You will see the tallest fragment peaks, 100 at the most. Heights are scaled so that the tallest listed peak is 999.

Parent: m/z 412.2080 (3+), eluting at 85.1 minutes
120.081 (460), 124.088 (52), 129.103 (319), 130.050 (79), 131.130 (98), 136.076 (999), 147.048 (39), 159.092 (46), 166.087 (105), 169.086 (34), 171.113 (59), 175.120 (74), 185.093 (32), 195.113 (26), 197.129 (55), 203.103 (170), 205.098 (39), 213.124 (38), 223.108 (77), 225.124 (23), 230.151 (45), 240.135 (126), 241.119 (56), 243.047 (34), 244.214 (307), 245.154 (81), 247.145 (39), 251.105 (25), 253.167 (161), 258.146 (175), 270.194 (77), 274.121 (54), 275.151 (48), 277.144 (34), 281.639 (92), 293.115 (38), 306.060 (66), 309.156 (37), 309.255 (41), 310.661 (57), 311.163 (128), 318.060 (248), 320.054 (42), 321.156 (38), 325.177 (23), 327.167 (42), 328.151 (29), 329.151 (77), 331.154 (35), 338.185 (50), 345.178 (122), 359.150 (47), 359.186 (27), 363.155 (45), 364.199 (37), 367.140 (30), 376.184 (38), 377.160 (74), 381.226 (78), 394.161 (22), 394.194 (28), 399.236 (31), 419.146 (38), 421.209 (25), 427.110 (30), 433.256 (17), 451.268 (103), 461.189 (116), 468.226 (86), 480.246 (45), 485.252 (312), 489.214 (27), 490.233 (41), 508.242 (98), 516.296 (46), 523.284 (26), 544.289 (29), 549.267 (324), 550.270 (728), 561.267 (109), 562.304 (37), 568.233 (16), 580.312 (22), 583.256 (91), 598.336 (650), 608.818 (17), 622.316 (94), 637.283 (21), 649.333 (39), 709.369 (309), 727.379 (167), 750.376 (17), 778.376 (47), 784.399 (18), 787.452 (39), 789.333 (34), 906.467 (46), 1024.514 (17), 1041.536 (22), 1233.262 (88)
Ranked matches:
* KESYELRYF [very high]
Molecular formula: C58H83N13O17
Calculated monoisotopic mass: 1233.6030 Da
Bonds covered: 7 of 8
Source protein: Large ribosomal subunit protein eL22 (RPL22, P35268)
Protein positions: 107-115
Protein's organism: Homo sapiens
Labelled peaks: 120.081 [Imm-F]; 136.076 [Imm-Y]; 166.087 [y1]; 223.108 [internal SY-28]; 230.151 [a2]; 240.135 [b2-18]; 241.119 [b2-17]; 251.105 [internal SY]; 258.146 [b2]; 270.194 [internal LR]; 293.115 [internal YE]; 327.167 [b3-18]; 328.151 [b3-17]; 329.151 [y2]; 345.178 [b3]; 381.226 [internal ELR-18]; 399.236 [internal ELR]; 433.256 [internal LRY]; 468.226 [y3-17]; 480.246 [a4]; 485.252 [y3]; 490.233 [b4-18]; 508.242 [b4]; 562.304 [internal YELR]; 598.336 [y4]; 637.283 [b5]; 709.369 [y5-18]; 727.379 [y5]; 750.376 [b6]; 906.467 [b7]

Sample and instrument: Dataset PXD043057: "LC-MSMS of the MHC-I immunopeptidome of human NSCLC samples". Sampled organism(s): Homo sapiens. Experimental condition: material: lung tumor tissue; clinical group: non-small cell lung carcinoma; extract: MHC class I immunoprecipitation (W6/32), eluted peptides. Undigested sample; no protease applied. Measured on orbitrap.